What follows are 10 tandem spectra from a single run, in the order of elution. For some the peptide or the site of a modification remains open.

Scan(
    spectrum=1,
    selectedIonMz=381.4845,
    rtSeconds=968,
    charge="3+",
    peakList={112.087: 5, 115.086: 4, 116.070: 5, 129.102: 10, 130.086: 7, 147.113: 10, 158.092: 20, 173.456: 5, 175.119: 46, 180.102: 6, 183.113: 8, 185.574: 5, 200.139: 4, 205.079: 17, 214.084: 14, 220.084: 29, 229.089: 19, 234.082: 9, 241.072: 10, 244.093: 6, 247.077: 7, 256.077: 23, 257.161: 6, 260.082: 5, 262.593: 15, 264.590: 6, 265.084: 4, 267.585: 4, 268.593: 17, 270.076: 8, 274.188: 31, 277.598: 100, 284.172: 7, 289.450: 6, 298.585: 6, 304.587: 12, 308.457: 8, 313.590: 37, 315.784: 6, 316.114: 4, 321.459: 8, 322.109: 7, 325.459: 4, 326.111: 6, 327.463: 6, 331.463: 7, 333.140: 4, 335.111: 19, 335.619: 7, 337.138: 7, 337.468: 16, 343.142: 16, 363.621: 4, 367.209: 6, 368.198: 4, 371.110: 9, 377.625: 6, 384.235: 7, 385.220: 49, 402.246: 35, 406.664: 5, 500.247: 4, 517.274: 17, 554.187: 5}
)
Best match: DSQAADDQVR, carrying a calcium ion in place of two protons (+37.947 Da) at an undetermined site (confidence 0.90)
Taxon: Fusobacterium nucleatum
Fragment annotation:
imm(R-NH3): 112.087
y1-NH3: 158.092
y1: 175.119
y2-NH3: 257.161
y2: 274.188
y9+++: 343.142
y3-H2O: 384.235
y3-NH3: 385.220
y3: 402.246
y7++: 406.664
y4-NH3: 500.247
y4: 517.274

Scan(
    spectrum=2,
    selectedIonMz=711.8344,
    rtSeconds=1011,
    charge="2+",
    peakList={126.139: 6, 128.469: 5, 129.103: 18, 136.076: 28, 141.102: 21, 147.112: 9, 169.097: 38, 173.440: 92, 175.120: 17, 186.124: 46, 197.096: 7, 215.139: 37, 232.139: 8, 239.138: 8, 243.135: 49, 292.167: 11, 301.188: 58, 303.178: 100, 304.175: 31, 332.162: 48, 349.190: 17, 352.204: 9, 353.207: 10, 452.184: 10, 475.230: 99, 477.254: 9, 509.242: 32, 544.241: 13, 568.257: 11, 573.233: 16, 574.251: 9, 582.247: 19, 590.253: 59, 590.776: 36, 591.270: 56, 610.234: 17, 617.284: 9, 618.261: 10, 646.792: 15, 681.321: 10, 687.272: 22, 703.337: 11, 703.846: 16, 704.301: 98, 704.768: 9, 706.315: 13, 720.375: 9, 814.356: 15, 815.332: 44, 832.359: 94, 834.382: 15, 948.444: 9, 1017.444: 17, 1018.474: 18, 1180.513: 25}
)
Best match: LEYK[Carboxymethyl]QNNGDAGR (confidence 0.75)
Fragment annotation:
imm(Y): 136.076
y1: 175.120
a2: 215.139
y2: 232.139
b2: 243.135
y3: 303.178
y5: 475.230
y9++: 509.242
y10++: 590.776
b5-NH3: 703.337
y8-NH3: 814.356
b7: 948.444

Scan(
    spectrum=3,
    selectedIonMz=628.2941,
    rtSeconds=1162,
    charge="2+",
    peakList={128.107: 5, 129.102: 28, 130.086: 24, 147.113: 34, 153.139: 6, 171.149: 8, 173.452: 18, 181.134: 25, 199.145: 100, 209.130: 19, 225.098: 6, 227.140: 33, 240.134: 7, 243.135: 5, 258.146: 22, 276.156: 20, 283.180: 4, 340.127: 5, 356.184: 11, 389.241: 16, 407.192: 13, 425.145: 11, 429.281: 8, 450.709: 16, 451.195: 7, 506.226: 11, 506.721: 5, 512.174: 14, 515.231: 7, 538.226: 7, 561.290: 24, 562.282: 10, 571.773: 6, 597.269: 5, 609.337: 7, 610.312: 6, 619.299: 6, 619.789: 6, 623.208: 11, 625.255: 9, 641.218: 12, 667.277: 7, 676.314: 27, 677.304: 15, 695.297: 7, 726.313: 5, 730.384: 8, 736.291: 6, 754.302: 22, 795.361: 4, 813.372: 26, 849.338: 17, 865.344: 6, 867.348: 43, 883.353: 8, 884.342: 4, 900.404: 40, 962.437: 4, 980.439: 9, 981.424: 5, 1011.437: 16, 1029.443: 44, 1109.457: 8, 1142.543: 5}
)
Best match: [Acetyl]-ALESHDGDIEK (confidence 0.85)
Mods: acetylation on the N-terminus | Formula: C52H82N14O22 | Share of listed intensity explained: 72% | Taxon: Fusobacterium nucleatum | Order taken from the database: G7-D8
Fragment annotation:
y1-H2O: 129.102
y1-NH3: 130.086
y1: 147.113
a2: 199.145
b2-H2O: 209.130
SH internal: 225.098
b2: 227.140
LE internal: 243.135
y2-H2O: 258.146
y2: 276.156
SHD internal: 340.127
b3: 356.184
y3: 389.241
y7++: 407.192
HDGD internal: 425.145
y8++: 450.709
y9-H2O++: 506.226
y9-NH3++: 506.721
y9++: 515.231
y5: 561.290
y10++: 571.773
precursor-H2O++: 619.299
precursor-NH3++: 619.789
y6: 676.314
b6: 695.297
y7-H2O: 795.361
y7: 813.372
b8-H2O: 849.338
b8: 867.348
y8: 900.404
b9-H2O: 962.437
b9: 980.439
y9-H2O: 1011.437
y9: 1029.443
y10: 1142.543

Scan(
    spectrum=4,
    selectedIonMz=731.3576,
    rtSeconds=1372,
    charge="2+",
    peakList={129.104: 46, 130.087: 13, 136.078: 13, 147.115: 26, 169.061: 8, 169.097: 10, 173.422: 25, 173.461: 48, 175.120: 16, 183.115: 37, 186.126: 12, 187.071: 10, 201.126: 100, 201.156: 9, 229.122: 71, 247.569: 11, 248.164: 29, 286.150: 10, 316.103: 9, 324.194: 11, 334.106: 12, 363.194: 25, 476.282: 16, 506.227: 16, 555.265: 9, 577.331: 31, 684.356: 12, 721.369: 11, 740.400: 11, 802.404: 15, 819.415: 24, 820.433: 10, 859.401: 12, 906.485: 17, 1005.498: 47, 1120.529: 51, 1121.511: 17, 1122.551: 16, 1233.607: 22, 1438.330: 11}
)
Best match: EVLDGENQTLN[Deamidated]TK (confidence 0.99)
Mods: deamidation on N11 | Formula: C60H100N16O26 | Share of listed intensity explained: 56% | Taxon: Fusobacterium nucleatum | Order taken from the database: E1-V2, G5-Q8
Fragment annotation:
y1-H2O: 129.104
y1-NH3: 130.087
y1: 147.115
a2: 201.126
b2: 229.122
y2: 248.164
b3-H2O: 324.194
y3: 363.194
y4: 476.282
y5: 577.331
y7-NH3: 802.404
y9: 1005.498
y10: 1120.529
y11: 1233.607

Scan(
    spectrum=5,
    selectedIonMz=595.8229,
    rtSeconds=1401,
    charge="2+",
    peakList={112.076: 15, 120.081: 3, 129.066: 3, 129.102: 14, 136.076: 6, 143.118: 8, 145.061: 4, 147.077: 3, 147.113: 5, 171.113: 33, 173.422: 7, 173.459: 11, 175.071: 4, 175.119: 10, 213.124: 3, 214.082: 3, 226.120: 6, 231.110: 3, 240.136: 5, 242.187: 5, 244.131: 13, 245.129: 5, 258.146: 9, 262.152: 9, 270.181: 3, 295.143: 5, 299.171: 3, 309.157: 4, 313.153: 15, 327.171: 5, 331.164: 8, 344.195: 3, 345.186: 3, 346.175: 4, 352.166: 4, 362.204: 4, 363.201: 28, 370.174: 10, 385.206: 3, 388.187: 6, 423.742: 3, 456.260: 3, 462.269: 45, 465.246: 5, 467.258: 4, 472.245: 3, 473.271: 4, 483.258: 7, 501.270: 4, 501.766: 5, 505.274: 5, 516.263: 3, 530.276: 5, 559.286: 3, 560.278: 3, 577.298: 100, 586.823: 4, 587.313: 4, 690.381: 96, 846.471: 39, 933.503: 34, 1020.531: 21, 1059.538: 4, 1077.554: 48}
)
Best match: LGSSK[Formyl]IDVTSR (confidence 0.90)
Mods: formylation on K5 | Formula: C49H87N15O19 | Share of listed intensity explained: 84% | Taxon: Fusobacterium nucleatum | Order taken from the database: none
Fragment annotation:
a2: 143.118
GS internal: 145.061
SS-CO internal: 147.077
b2: 171.113
SS internal: 175.071
y1: 175.119
SK[Formyl]-H2O internal: 226.120
b3-H2O: 240.136
K[Formyl]I-CO internal: 242.187
SK[Formyl] internal: 244.131
y2-NH3: 245.129
b3: 258.146
y2: 262.152
K[Formyl]I internal: 270.181
b6-NH3++: 299.171
SSK[Formyl]-H2O internal: 313.153
b4-H2O: 327.171
SSK[Formyl] internal: 331.164
y3-H2O: 345.186
y3-NH3: 346.175
y3: 363.201
GSSK[Formyl] internal: 388.187
y7++: 423.742
y4: 462.269
b9++: 465.246
y8++: 467.258
SK[Formyl]ID internal: 472.245
a5: 473.271
b5-H2O: 483.258
b5: 501.270
y9-H2O++: 501.766
y10-H2O++: 530.276
y5-H2O: 559.286
y5-NH3: 560.278
y5: 577.298
precursor-H2O++: 586.823
precursor-NH3++: 587.313
y6: 690.381
y7: 846.471
y8: 933.503
y9: 1020.531
y10-H2O: 1059.538
y10: 1077.554

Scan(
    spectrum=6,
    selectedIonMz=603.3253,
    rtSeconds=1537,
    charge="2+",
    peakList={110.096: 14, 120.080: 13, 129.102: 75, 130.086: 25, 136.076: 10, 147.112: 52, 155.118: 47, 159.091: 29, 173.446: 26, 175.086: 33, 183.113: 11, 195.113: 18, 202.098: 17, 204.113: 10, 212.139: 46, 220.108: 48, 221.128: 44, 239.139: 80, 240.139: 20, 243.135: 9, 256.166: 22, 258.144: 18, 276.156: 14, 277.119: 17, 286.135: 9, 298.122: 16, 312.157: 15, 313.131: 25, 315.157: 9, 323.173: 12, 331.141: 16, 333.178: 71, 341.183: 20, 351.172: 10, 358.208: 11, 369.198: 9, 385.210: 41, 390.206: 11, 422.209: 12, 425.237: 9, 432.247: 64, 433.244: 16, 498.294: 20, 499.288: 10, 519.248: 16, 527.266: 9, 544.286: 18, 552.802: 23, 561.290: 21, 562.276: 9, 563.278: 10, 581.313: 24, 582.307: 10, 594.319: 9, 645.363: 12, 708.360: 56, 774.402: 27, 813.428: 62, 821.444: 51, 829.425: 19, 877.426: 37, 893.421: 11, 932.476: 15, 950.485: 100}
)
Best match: [Delta:H(2)C(2)]-TKEIFEVGEK (confidence 0.85)
Mods: an acetaldehyde adduct on the N-terminus | Share of listed intensity explained: 51% | Taxon: Fusobacterium nucleatum | Order taken from the database: T1-K2
Fragment annotation:
imm(F): 120.080
y1-H2O: 129.102
y1-NH3: 130.086
y1: 147.112
b2-NH3: 239.139
EI internal: 243.135
b2: 256.166
y2-H2O: 258.144
y2: 276.156
FE internal: 277.119
y3: 333.178
b3: 385.210
EIF internal: 390.206
y4: 432.247
b4: 498.294
EIFE internal: 519.248
y5: 561.290
precursor-H2O++: 594.319
b5: 645.363
y6: 708.360
b6: 774.402
y7: 821.444
y8-H2O: 932.476
y8: 950.485

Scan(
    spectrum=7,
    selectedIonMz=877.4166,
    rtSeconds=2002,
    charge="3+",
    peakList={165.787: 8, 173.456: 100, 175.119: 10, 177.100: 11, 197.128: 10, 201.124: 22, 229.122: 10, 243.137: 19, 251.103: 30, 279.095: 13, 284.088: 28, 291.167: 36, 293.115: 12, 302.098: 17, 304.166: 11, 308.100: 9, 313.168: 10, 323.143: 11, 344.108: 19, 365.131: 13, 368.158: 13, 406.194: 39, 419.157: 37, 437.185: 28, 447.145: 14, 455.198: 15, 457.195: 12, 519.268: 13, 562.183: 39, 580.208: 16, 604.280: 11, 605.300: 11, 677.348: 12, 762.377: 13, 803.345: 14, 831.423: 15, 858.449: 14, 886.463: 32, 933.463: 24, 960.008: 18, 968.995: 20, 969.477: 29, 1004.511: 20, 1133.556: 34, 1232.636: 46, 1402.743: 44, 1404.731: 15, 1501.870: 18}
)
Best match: EGDYDIAGFC[Carbamidomethyl]VGIVEKEDLIDGSK with an M+1 precursor (confidence 0.90)
Mods: carbamidomethylation on C10 | Formula: C114H177N27O42S | Share of listed intensity explained: 38% | Taxon: Fusobacterium nucleatum | Order taken from the database: E1-D3, Y4-I6, G8-F9, C10-V11, G12-I13, K16-L19, G22-K24
Fragment annotation:
b3-H2O: 284.088
y3: 291.167
b3: 302.098
y4: 406.194
b4-H2O: 447.145
y5: 519.268
b5-H2O: 562.183
y15++: 831.423
y17++: 933.463
y18++: 968.995
y9: 1004.511
y10: 1133.556
y11: 1232.636
y13: 1402.743

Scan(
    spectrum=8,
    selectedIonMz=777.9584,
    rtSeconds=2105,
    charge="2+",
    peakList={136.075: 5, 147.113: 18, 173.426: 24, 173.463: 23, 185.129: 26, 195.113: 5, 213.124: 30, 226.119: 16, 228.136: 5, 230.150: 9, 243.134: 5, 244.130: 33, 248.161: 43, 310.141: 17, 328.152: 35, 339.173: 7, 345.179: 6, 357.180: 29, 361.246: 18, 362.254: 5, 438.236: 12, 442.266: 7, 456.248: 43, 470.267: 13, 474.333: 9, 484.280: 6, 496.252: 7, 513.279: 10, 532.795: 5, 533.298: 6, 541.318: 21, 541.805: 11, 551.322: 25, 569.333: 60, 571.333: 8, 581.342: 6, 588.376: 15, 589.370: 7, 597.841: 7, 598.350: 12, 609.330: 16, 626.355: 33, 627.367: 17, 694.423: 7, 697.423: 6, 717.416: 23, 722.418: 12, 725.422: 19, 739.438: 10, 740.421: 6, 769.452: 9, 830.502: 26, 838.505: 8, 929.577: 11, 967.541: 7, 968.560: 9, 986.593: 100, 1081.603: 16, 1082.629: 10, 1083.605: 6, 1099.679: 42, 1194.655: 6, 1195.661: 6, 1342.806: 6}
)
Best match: [Delta:H(2)C(2)]-VSDKIGVIENLLTK (confidence 0.90)
Mods: an acetaldehyde adduct on the N-terminus | Share of listed intensity explained: 75% | Taxon: Fusobacterium nucleatum | Order taken from the database: V1-S2
Fragment annotation:
y1: 147.113
a2: 185.129
b2-H2O: 195.113
b2: 213.124
NL internal: 228.136
y2-H2O: 230.150
IE internal: 243.134
DK internal: 244.130
y2: 248.161
b3-H2O: 310.141
b3: 328.152
IEN internal: 357.180
y3: 361.246
b4-H2O: 438.236
NLLT internal: 442.266
b4: 456.248
y4: 474.333
b9++: 484.280
b10-NH3++: 532.795
b10-NH3++ M+1: 533.298
b5-H2O: 551.322
b5: 569.333
y5: 588.376
b11++: 597.841
b6-NH3: 609.330
b6: 626.355
a7: 697.423
y6: 717.416
b7: 725.422
precursor-NH3++: 769.452
y7: 830.502
b8: 838.505
y8: 929.577
b9: 967.541
y9: 986.593
b10: 1081.603
y10: 1099.679
y12: 1342.806

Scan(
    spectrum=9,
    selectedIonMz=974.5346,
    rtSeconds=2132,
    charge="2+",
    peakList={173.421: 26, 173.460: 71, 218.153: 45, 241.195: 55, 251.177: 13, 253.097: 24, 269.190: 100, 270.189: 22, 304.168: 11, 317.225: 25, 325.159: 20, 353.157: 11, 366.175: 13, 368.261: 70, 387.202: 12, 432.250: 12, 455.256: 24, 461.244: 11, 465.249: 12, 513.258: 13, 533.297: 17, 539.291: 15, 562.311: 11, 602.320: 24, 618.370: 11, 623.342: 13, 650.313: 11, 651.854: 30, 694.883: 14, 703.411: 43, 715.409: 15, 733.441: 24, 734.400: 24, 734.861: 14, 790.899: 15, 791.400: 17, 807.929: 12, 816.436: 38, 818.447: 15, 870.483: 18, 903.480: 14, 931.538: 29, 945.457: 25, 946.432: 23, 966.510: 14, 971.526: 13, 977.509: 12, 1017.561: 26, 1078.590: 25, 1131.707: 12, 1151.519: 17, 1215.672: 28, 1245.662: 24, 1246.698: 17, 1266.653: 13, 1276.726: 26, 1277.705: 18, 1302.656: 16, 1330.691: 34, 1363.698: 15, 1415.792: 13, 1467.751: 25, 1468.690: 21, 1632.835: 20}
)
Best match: [Acetyl]-LIVIHDHFLDGLTDVAK (confidence 0.80)
Fragment annotation:
y2: 218.153
a2: 241.195
b2-H2O: 251.177
HD internal: 253.097
b2: 269.190
y3: 317.225
b3: 368.261
y4: 432.250
VIHD internal: 465.249
y5: 533.297
b10++: 623.342
b11++: 651.854
y7: 703.411
b6-H2O: 715.409
b6: 733.441
y14++: 790.899
y14++ M+1: 791.400
b14++: 816.436
y8: 818.447
b7: 870.483
y9: 931.538
b8: 1017.561
y10: 1078.590
y11: 1215.672
b10: 1245.662
y12: 1330.691
b12: 1415.792
y13: 1467.751

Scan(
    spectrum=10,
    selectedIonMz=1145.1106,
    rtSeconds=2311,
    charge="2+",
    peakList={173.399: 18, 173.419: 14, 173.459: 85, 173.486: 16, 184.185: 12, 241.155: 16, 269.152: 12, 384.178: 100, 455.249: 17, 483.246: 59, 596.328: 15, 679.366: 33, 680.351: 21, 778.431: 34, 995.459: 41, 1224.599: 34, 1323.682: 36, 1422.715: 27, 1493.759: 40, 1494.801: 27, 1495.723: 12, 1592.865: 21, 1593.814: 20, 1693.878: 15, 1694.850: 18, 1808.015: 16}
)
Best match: [Delta:H(2)C(2)]-ELDVLTVAVVTKPFNFEGER (confidence 0.90)
Mods: an acetaldehyde adduct on the N-terminus | Share of listed intensity explained: 66% | Taxon: Fusobacterium nucleatum | Order taken from the database: E1-L2, T11-K12, P13-R20
Fragment annotation:
a2: 241.155
b2: 269.152
b3: 384.178
a4: 455.249
b4: 483.246
b5: 596.328
b6-H2O: 679.366
b7-H2O: 778.431
y8: 995.459
y10: 1224.599
y11: 1323.682
y12: 1422.715
y13: 1493.759
y14: 1592.865
y15: 1693.878

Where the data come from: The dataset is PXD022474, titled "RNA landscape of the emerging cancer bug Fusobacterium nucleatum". This one is from Fusobacterium nucleatum subsp. nucleatum ATCC 23726. The study maps the RNA landscape of Fusobacterium nucleatum and tests the regulatory sRNA FoxI by proteomics. Total protein or outer membrane fractions were analysed from bacteria carrying an empty vector, a FoxI overexpression plasmid, or a plasmid expressing the mutant FoxI-3C, with a gel region of interest analysed. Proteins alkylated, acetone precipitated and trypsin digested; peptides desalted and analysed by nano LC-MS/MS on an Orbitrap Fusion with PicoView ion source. Sample conditions: strain: ATCC 23726. Proteins were digested with trypsin. Peptides were fragmented with HCD and the spectra were recorded on Orbitrap Fusion.